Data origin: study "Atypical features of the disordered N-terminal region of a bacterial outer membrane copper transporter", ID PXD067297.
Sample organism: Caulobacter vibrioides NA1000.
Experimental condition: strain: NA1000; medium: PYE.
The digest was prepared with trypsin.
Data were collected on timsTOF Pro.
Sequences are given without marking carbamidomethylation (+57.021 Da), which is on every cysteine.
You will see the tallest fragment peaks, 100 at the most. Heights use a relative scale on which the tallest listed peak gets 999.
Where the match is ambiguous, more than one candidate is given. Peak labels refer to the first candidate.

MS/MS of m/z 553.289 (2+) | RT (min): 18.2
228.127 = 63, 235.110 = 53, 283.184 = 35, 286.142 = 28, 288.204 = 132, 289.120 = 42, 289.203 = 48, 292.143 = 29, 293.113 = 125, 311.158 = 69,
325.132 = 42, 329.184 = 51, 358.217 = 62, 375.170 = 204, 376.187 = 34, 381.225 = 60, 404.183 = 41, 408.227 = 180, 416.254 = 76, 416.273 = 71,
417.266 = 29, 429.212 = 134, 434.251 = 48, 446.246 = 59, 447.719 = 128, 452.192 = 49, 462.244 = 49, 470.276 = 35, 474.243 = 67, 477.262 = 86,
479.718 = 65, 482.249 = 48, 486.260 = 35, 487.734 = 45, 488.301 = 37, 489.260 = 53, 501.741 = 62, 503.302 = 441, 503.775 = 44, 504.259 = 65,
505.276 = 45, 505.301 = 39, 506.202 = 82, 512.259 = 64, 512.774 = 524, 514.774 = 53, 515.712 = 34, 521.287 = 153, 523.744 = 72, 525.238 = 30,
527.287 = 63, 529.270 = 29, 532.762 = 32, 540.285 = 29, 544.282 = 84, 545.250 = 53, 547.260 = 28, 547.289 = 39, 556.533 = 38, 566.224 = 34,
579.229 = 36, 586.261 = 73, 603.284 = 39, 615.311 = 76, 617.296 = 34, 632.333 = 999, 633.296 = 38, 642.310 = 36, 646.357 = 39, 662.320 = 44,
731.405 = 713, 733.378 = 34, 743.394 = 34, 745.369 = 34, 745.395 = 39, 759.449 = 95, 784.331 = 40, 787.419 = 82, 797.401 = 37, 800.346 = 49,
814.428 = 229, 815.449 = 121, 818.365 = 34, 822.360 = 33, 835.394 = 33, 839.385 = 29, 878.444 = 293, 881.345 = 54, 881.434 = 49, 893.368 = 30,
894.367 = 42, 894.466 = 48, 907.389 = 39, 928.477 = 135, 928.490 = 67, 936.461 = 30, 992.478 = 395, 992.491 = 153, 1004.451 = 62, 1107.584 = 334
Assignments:
288.204  y2+
416.254  y3+
503.302  y4+
632.333  y5+
731.405  y6+
878.444  y7+
992.478  y8+
375.170  b3+
474.243  b4+
603.284  b5+
818.365  b7+
486.260  y4-NH3+
615.311  y5-NH3+
928.490  y8-CH4SO+
487.734  y8-H2O++
586.261  b5-NH3+
800.346  b7-H2O+
446.246  a4+
521.287  p-CH4SO++
544.282  p-H2O++
329.184  SQI internal
Peptide candidates:
* LNM[Oxidation]VESQIR, probability 99%
Theoretical neutral mass: 1104.5597 Da; Explained intensity: 44%; Backbone bonds with an ion: 7 of 8; Protein: Protein-L-isoaspartate O-methyltransferase (CCNA_01378, A0A0H3C774); Residues the ladder does not order: I8-R9